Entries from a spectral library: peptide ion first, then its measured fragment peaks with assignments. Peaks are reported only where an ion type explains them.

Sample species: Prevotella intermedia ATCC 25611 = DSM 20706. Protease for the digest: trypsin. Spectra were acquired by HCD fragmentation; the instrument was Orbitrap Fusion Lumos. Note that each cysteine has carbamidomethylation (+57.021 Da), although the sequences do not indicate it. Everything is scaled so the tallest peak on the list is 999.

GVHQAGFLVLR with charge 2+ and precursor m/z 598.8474
Peak: 775.481 / 999 y(7)
Peak: 520.803 / 914 y(9)^2
Peak: 903.539 / 854 y(8)
Peak: 294.156 / 490 b(3)
Peak: 110.071 / 474 immonium H
Peak: 704.444 / 457 y(6)
Peak: 276.145 / 333 b(3)-H2O
Peak: 266.124 / 282 internal HQ
Peak: 422.214 / 207 b(4)
Peak: 175.118 / 200 y(1)
Peak: 129.102 / 182 a(2)
Peak: 590.335 / 116 precursor-NH3^2
Peak: 493.250 / 115 b(5)
Peak: 886.511 / 106 y(8)-NH3
Peak: 86.096 / 99 immonium L/I
Peak: 1040.596 / 95 y(9)
Peak: 500.354 / 74 y(4)
Peak: 288.203 / 69 y(2)
Peak: 647.422 / 57 y(5)
Peak: 120.080 / 50 immonium F
Peak: 337.161 / 42 internal HQA
Peak: 387.269 / 41 y(3)
Conf.: confident

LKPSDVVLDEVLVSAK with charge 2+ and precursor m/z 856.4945
Peak: 129.102 / 999 y(1)-H2O
Peak: 1470.801 / 582 y(14)
Peak: 973.555 / 435 y(9)
Peak: 399.187 / 319 internal PSDV
Peak: 1072.622 / 300 y(10)
Peak: 735.904 / 295 y(14)^2
Peak: 300.119 / 294 internal PSD
Peak: 860.471 / 263 y(8)
Peak: 498.256 / 255 internal PSDVV
Peak: 305.182 / 251 y(3)
Peak: 242.186 / 182 b(2)
Peak: 404.250 / 123 y(4)
Peak: 517.334 / 119 y(5)
Peak: 1374.748 / 117 y(13) isotope
Peak: 1373.749 / 105 y(13)
Peak: 147.112 / 99 y(1)
Peak: 1171.692 / 99 y(11)
Peak: 611.339 / 99 internal PSDVVL
Peak: 800.455 / 89 y(15)^2 isotope
Peak: 1286.717 / 87 y(12)
Peak: 745.445 / 83 y(7)
Peak: 799.950 / 80 y(15)^2
Peak: 185.092 / 61 internal PS
Peak: 640.365 / 58 b(6)
Peak: 457.228 / 58 internal VLDE
Peak: 1096.590 / 53 b(10)
Peak: 282.109 / 49 internal PSD-H2O
Conf.: confident